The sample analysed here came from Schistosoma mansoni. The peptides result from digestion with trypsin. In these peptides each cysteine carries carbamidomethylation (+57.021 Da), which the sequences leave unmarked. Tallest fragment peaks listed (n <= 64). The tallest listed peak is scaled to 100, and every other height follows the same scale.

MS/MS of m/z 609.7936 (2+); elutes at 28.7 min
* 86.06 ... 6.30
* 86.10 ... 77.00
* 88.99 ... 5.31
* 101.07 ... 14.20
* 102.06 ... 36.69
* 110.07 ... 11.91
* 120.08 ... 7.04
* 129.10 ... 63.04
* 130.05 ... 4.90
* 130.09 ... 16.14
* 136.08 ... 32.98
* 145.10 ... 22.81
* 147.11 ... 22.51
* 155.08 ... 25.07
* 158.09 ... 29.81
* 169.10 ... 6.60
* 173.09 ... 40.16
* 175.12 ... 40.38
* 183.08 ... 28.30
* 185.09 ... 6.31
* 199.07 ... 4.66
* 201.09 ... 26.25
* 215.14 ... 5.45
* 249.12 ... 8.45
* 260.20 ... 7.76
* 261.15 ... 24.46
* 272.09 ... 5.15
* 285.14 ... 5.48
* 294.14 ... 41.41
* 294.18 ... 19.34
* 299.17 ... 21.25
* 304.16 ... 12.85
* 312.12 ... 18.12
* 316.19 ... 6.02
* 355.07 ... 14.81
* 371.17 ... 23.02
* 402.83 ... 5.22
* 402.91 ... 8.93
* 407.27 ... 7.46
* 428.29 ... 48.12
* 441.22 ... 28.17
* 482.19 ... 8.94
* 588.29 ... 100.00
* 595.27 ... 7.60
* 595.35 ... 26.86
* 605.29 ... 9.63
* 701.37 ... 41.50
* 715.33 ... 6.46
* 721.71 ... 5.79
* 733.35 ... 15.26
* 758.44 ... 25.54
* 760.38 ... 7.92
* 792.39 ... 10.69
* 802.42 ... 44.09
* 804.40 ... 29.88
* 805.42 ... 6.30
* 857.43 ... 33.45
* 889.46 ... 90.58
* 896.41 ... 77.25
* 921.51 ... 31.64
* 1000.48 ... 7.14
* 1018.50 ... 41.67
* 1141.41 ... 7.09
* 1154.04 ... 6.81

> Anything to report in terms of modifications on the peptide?
No, none to report.

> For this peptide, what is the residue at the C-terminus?
Arginine (R)

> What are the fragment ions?
y(1) 175.12, y(2) 304.16, y(3) 441.22, y(4) 588.29, y(5) 701.37, y(6) 802.42, y(7) 889.46, y(8) 1018.50, b(2) 201.09, y(1)-NH3 158.09, y(8)-H2O 1000.48, b(2)-H2O 183.08, b(3)-H2O 312.12, a(1) 102.06, a(2) 173.09, int(TI) 215.14, int(FH) 285.14, Imm-L/I 86.10, Imm-H 110.07, Imm-F 120.08

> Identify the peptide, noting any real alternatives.
EAESTIFHER
Chance of being right: 99%
Alternatives: none close
Likely interfering peptide: NALYSKDPALK (2+), giving y(1) 147.11, y(2) 260.20, b(3) 299.17, y(4) 428.29, y(7) 758.44, b(7) 792.39, y(8) 921.51